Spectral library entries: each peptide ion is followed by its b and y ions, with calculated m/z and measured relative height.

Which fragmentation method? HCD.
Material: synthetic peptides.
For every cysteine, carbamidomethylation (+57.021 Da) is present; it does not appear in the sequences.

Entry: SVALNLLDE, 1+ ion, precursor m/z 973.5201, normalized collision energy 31
148.060	40	y1
187.108	310	b2
258.145	999	b3
263.087	150	y2
371.229	300	b4
376.171	150	y3
485.272	430	b5
489.255	70	y4
598.356	659	b6
603.298	60	y5
711.440	40	b7

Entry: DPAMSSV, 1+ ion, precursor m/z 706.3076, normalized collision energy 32
205.118	50	y2
213.087	220	b2
284.124	999	b3
292.150	40	y3
415.165	170	b4
423.191	30	y4
502.197	110	b5
589.229	20	b6
591.281	20	y6

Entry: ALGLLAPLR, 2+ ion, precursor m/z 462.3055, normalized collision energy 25
175.119	20	y1
185.128	280	b2
242.150	340	b3
341.734	20	y6(2+)
355.234	230	b4
385.256	170	y3
426.787	20	y8(2+)
456.293	539	y4
468.318	70	b5
539.355	20	b6
569.377	809	y5
682.461	90	y6
739.482	999	y7

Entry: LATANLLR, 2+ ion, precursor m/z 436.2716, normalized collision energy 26
175.119	70	y1
185.128	340	b2
286.176	50	b3
288.203	60	y2
344.211	60	y6(2+)
401.287	60	y3
515.330	300	y4
586.367	260	y5
687.415	999	y6
758.452	320	y7

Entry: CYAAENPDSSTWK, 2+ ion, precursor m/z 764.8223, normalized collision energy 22
147.113	80	y1
324.101	779	b2
333.192	80	y2
395.138	999	b3
434.240	70	y3
466.175	390	b4
521.272	80	y4
595.218	340	b5
603.275	40	y11(2+)
608.304	110	y5
684.807	60	y12(2+)
709.261	270	b6
723.331	40	y6
820.384	959	y7
921.341	30	b8
934.427	689	y8
1008.373	20	b9
1063.469	589	y9
1095.405	20	b10
1134.506	689	y10
1196.452	20	b11
1205.543	919	y11
1368.607	20	y12
1382.532	20	b12

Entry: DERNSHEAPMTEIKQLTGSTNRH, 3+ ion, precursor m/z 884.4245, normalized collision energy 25
699.291	999	b12(2+)
772.370	500	y7
819.881	500	b14(2+)
856.941	500	y15(2+)
940.452	999	b16(2+)
1013.512	500	y9

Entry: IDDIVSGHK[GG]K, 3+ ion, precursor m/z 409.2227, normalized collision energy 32
147.113	50	y1
229.118	340	b2
263.658	20	y3(2+)
292.169	40	y4(2+)
335.685	110	y5(2+)
344.145	500	b3
385.219	140	y6(2+)
389.251	360	y2
419.209	110	b8(2+)
441.761	40	y7(2+)
499.275	20	y8(2+)
526.310	220	y3
556.788	110	y9(2+)
583.331	260	y4
643.330	60	b6
670.363	999	y5
769.432	599	y6
882.516	20	y7